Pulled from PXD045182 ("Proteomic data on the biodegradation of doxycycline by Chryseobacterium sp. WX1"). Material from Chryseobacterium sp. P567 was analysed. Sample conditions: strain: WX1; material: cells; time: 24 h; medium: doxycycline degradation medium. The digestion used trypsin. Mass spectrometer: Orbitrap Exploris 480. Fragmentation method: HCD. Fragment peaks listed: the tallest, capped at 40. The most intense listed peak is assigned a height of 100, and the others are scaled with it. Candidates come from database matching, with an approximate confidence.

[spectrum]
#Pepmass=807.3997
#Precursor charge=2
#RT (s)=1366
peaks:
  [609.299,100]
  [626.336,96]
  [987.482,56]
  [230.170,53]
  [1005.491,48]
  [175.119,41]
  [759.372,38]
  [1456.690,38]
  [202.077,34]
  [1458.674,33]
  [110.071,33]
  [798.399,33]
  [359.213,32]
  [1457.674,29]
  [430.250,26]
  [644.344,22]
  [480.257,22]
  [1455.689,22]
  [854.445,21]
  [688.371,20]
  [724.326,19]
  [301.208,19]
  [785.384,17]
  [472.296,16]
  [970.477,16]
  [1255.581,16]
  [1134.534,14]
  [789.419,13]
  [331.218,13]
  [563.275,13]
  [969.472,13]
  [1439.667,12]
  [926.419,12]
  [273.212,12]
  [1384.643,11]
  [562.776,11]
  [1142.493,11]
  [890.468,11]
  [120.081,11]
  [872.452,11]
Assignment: [TMT6plex]-ELSETTN[Deamidated]ETGFR
Assignment confidence: 0.99
Intensity explained: 50% | Cleavages seen: 8 of 11 | From protein: GNAT family N-acetyltransferase (EU348_10545, A0A411DMJ9) | Observed mass: 1612.785 Da | Order not fixed by the main ion series: S3-E4, T9-F11
Fragment ions: 120.081 imm F | 175.119 y1 | 230.170 intact tag | 331.218 a1 | 359.213 b1 | 472.296 b2 | 480.257 y4 | 609.299 y5 | 688.371 b4 | 724.326 y6 | 789.419 b5 | 872.452 b6-H2O | 890.468 b6 | 926.419 y8 | 987.482 b7-H2O | 1005.491 b7 | 1134.534 b8 | 1142.493 y10 | 1255.581 y11 | 1439.667 b11